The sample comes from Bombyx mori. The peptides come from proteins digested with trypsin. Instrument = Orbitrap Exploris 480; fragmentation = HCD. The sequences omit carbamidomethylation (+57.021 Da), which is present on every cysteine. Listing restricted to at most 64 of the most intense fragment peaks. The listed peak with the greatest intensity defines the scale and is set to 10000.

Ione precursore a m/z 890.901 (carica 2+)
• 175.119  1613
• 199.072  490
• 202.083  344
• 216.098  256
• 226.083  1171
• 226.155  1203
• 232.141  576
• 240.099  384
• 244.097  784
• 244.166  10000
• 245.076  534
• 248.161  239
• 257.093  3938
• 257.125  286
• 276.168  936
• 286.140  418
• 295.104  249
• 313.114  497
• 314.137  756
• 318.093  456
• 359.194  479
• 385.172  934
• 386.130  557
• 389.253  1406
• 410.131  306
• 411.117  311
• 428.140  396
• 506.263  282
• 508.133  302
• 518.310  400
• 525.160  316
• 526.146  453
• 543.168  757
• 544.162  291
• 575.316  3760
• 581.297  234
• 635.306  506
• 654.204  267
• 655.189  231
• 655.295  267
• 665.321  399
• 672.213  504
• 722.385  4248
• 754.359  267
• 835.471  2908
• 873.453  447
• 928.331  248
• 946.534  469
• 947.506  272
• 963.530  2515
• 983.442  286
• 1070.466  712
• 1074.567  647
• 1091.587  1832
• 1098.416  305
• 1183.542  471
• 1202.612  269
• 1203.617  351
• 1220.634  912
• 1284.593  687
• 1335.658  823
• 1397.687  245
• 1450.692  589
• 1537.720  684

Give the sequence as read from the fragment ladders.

Converting the precursor at m/z 890.901 (2+) to neutral mass gives 1779.787 Da.

With water plus a proton (19.018) as the starting point, the y ladder from the C-terminus reads:
y1 175.119: +156.101 = R
y2 276.168: +101.049 = T
y3 389.253: +113.085 = L/I
y ion 575.316: +186.063 = tentatively W, or A + D, or E + G, order unknown
y ion 722.385: +147.069 = F
y ion 835.471: +113.086 = L/I
y ion 963.530: +128.059 = Q
y ion 1091.587: +128.057 = Q
y ion 1220.634: +129.047 = E
y ion 1335.658: +115.024 = D
y ion 1450.692: +115.034 = perhaps D
y ion 1537.720: +87.028 = S
From the last y ion to the whole peptide (MH+): 243.07 = tentatively D + Q, or E + N, order unknown

These singly charged ions give only part of the sequence: [gap 243.07]S[gap 115.034]DEQQLF[gap 186.063]LTR. I and L are not distinguished.

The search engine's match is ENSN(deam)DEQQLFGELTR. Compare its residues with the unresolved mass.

243.07: EN, 243.086 by calculation
115.034: N(deam), 115.027 by calculation
186.063: GE, 186.064 by calculation
Peptide mass: 1779.791 Da (calculated).

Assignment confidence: high, 99%
Annotated peaks: 175.119 y1 | 202.083 internal NS | 216.098 a2 | 226.083 b2-H2O | 244.097 b2 | 245.076 internal DE | 257.125 internal QQ | 276.168 y2 | 313.114 b3-H2O | 318.093 internal SN(deam)D | 389.253 y3 | 428.140 b4-H2O | 543.168 b5-H2O | 575.316 y5 | 672.213 b6-H2O | 722.385 y6 | 835.471 y7 | 928.331 b8-H2O | 963.530 y8 | 1074.567 y9-NH3 | 1091.587 y9 | 1202.612 y10-H2O | 1203.617 y10-NH3 | 1220.634 y10 | 1335.658 y11 | 1450.692 y12 | 1537.720 y13